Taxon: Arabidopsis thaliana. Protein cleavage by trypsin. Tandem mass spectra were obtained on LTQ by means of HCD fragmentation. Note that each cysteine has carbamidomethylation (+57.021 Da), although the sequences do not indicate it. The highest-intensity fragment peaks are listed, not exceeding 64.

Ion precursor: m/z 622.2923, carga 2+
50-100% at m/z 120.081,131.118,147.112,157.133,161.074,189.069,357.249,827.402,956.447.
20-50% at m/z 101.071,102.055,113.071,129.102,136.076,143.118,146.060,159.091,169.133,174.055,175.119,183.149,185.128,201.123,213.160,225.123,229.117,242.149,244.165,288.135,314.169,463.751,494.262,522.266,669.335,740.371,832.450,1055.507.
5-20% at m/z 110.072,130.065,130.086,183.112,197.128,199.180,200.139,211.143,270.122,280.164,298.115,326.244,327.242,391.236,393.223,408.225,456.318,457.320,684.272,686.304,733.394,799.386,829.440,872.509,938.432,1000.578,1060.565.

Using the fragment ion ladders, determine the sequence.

Taking the precursor at m/z 622.2923 with its charge of 2+, we get a neutral mass of 1242.570 Da.

y ladder (C-terminus first), start = water + proton (19.018):
y1 175.119: +156.101 = R
y3 393.223: +218.104 = a gap consistent with A + F
y4 522.266: +129.043 = E
y5 669.335: +147.069 = F
y6 740.371: +71.036 = A
y7 827.402: +87.031 = S
y8 956.447: +129.045 = E
y9 1055.507: +99.060 = V
The gap from the last y ion to the whole peptide (MH+) is 188.07, which corresponds to a gap consistent with G + M, or S + T

b series, read from the N-terminus, starting from a proton (1.007):
b2 189.069: +188.062 = a gap consistent with G + M, or S + T
b3 288.135: +99.066 = V

Combined: [188.062 Da]VESAFE[218.104 Da]R. These steps give only the mass of each gap.

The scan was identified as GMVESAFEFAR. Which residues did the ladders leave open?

188.062 = GM (calculated 188.062)
218.104 = FA (calculated 218.106)
Peptide mass: 1242.570 Da (calculated).

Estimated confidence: very strong
Fragment annotation: 102.06 [immonium E] | 120.08 [immonium F] | 161.07 [a2+] | 175.12 [y1+] | 189.07 [b2+] | 288.14 [b3+] | 393.22 [y3+] | 522.27 [y4+] | 669.34 [y5+] | 740.37 [y6+] | 827.40 [y7+] | 938.43 [y8-H2O+] | 956.45 [y8+] | 1055.51 [y9+]